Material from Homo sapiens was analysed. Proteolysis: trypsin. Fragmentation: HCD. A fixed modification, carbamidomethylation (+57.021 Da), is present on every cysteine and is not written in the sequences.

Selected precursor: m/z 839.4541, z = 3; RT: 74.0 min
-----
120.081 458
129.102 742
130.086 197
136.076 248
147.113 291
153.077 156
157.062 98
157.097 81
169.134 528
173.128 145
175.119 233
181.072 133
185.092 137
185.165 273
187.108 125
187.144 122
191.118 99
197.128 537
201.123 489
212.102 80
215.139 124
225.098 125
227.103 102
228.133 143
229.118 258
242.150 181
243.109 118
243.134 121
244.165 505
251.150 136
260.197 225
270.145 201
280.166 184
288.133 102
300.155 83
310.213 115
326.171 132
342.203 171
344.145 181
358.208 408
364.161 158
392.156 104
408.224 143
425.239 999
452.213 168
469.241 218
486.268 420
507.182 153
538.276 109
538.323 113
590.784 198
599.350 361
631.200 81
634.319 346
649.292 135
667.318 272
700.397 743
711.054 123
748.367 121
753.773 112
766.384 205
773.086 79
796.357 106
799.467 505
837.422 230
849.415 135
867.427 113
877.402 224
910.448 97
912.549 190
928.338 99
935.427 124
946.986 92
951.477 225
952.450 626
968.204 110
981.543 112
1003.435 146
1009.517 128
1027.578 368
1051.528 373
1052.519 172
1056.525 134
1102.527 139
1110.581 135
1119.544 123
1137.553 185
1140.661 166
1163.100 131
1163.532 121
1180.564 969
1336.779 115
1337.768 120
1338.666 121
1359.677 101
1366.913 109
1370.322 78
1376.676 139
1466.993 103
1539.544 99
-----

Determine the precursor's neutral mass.
2515.340 Da = 3 × (m/z − 1.00728).

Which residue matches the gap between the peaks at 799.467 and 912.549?
They sit 113.082 apart, and that matches leucine or isoleucine (L/I) (residue mass 113.084).

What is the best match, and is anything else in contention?
1. (carb)-LFPHEVADVEPVLDLVTIQNPK - confident, 99%

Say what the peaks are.
120.08 [imm. F], 129.10 [a1], 130.09 [y1-NH3], 147.11 [y1], 157.10 [b1], 169.13 [internal PV-CO], 173.13 [internal VT-CO], 187.14 [internal TI-CO], 197.13 [internal PV], 201.12 [internal VT], 212.10 [internal NP], 215.14 [internal TI], 227.10 [internal EP], 229.12 [internal EV], 242.15 [internal IQ], 243.11 [internal QN], 244.17 [y2], 300.16 [internal EVA], 310.21 [internal PVL], 326.17 [internal VEP], 342.20 [internal LDL], 344.15 [internal DVE], 358.21 [y3], 364.16 [internal PHE], 425.24 [internal VEPV], 469.24 [y4-NH3], 486.27 [y4], 538.28 [b4], 538.32 [internal PVLDL], 590.78 [b10 2+], 599.35 [y5], 649.29 [internal PHEVAD], 667.32 [b5], 700.40 [y6], 766.38 [b6], 799.47 [y7], 837.42 [b7], 912.55 [y8], 952.45 [b8], 1027.58 [y9], 1051.53 [b9], 1140.66 [y10], 1180.56 [b10], 1336.78 [y12], 1376.68 [b12]

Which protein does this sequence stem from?
Tubulin-specific chaperone D (TBCD, Q9BTW9), residues 121 to 142.

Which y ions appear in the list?
y1, y2, y3, y4, y5, y6, y7, y8, y9, y10 and y12.

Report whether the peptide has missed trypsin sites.
No, none.